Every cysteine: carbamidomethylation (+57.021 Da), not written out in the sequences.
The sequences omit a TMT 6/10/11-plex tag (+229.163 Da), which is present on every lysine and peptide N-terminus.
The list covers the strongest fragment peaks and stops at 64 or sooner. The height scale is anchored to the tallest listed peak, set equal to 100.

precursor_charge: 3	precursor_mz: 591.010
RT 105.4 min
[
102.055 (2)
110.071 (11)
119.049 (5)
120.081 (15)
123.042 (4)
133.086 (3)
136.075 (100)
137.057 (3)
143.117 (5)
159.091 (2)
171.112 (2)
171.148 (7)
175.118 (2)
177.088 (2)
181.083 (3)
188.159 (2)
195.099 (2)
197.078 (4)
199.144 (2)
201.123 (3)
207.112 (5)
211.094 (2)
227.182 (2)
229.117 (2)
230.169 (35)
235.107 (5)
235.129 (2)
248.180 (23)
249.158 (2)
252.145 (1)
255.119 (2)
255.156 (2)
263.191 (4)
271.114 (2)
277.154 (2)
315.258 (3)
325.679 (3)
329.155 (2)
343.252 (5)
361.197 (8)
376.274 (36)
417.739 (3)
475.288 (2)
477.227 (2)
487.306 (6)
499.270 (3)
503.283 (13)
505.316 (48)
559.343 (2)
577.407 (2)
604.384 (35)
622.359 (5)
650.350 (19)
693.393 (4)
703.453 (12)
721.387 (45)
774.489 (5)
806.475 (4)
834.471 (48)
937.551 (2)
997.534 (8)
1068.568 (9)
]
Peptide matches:
1. LCFALYAVVEK: 99%
Intensity explained: 82% | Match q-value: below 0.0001 | Neutral mass: 1770.008 Da | Residues whose order the peaks leave open: none
Fragment matches: imm(Y) = 136.075; b_5 = 834.471; y_2 = 505.316; b_4 = 721.387; y_1 = 376.274; y_3 = 604.384; cleaved tag = 230.169; b_3 = 650.350; imm(F) = 120.081; b_2 = 503.283; y_4 = 703.453; b_7 = 1068.568; b_6 = 997.534; internal VV-28 = 171.148; y_2-18 = 487.306; a_3 = 622.359; y_5 = 774.489; internal YA = 235.107; b_1 = 343.252; internal YA-28 = 207.112; internal AV-28 = 143.117; a_5 = 806.475; a_4 = 693.393; internal VE-28 = 201.123; a_1 = 315.258; internal AV = 171.112; internal VV = 199.144; a_2 = 475.288; internal LY-28 = 249.158; y_6 = 937.551; internal LY = 277.154; imm(E) = 102.055; internal VE = 229.117

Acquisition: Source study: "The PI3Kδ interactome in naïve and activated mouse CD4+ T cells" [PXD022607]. Species sampled: Mus musculus. Experimental condition: material: CD4+ T cell blasts; extract: streptavidin affinity purification; mixed: p110δ-AviTag vs control pull-down, unstimulated vs TCR-stimulated. Protease: trypsin. Instrument = Q Exactive Plus; fragmentation = HCD.